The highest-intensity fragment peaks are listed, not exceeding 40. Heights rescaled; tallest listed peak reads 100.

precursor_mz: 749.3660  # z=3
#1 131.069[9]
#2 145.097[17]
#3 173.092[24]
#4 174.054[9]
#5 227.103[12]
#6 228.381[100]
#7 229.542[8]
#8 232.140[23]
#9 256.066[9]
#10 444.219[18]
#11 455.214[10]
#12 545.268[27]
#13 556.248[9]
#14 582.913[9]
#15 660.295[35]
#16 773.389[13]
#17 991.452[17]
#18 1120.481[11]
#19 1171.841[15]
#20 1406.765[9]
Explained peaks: 232.140 (y2 +GR); 444.219 (y4 +PD); 545.268 (y5 +T); 660.295 (y6 +D); 173.092 (b2 +TA); 145.097 (a2); 227.103 (internal PE); 455.214 (internal PEID)
Best candidate: TATPEIDLTTLEWIDTPDGR selected as M+2
Confidence: fairly high
Also possible: none close
PTMs: none
Molecular formula: C98H154N24O36
Theoretical neutral mass: 2243.0958 Da
Neutral mass: 2245.076 Da (M+2 peak)
Order taken from the database: T1-A2, T3-I14, P17-D18, G19-R20

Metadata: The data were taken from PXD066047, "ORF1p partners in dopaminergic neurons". Conditions of this sample: material: differentiated dopaminergic neurons. The digest was prepared with trypsin. Precursors were fragmented using HCD; instrument: Orbitrap Exploris 480.